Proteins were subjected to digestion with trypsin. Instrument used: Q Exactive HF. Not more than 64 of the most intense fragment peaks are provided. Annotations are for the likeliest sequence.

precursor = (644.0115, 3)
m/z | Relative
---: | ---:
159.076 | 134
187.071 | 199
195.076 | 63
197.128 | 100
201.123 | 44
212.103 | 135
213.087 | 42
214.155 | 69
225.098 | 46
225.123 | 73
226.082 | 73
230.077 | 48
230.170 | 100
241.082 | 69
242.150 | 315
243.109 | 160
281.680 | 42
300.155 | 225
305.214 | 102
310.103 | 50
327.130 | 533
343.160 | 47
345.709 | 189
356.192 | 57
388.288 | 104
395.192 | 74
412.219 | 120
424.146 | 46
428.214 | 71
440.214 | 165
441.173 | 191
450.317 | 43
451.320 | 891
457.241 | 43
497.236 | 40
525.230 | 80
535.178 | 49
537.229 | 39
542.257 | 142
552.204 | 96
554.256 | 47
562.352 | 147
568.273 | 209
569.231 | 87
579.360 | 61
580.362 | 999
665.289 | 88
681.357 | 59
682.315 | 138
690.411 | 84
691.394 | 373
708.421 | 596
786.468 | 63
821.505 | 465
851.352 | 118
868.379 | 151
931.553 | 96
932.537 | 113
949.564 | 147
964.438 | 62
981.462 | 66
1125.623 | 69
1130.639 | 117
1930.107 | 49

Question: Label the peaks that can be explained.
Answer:
- 159.08: a2
- 187.07: b2
- 212.10: internal NP
- 214.16: internal IQ-CO
- 230.08: internal ND
- 242.15: internal IQ
- 243.11: internal QN
- 281.68: y2-H2O++
- 300.16: b3
- 305.21: intact tag
- 327.13: internal PND
- 343.16: internal NDI
- 345.71: y3-H2O++
- 356.19: internal IQN
- 428.21: b4
- 440.21: internal PNDI
- 441.17: internal NPND
- 451.32: y1
- 525.23: b5-NH3
- 542.26: b5
- 562.35: y2-H2O
- 568.27: internal PNDIQ
- 580.36: y2
- 681.36: internal PNDIQL
- 690.41: y3-H2O
- 691.39: y3-NH3
- 708.42: y3
- 821.51: y4
- 851.35: b8-NH3
- 868.38: b8
- 931.55: y5-H2O
- 932.54: y5-NH3
- 949.56: y5
- 964.44: b9-NH3
- 981.46: b9

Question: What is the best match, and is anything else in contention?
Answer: DAIQNPNDIQLQEK[TMTpro]
Certainty: near certain, 99%

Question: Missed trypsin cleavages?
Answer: Count: 0.

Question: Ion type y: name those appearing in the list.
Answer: y1, y2, y3, y4 and y5.